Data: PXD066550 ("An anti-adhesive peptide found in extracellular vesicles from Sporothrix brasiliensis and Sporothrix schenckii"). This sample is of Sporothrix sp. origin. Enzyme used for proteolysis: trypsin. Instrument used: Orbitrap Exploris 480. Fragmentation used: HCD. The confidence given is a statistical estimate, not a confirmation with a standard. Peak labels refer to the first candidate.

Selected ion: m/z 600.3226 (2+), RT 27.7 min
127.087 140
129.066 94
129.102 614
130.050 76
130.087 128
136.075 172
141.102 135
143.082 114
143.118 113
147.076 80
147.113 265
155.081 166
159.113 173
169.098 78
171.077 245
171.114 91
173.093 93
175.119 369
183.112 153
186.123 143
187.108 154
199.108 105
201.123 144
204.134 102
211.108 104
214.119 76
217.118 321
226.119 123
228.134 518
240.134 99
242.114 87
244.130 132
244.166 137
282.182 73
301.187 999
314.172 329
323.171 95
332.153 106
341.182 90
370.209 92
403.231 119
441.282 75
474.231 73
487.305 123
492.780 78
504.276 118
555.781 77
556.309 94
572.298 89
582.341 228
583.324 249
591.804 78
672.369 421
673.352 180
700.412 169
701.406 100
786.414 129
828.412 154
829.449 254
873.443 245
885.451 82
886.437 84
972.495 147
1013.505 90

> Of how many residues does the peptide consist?
12 residues.

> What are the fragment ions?
129.10 y1-H2O
228.13 b2
672.37 y7
147.11 y1
873.44 y9
786.41 y8
130.09 y1-NH3
403.23 y4
504.28 y5
211.11 b2-NH3
591.80 prec-NH3++

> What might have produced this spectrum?
* LNVSNPATGAQK - 0.99

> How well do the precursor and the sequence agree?
With a calculated m/z of 600.3226, the error comes to 0.0 ppm.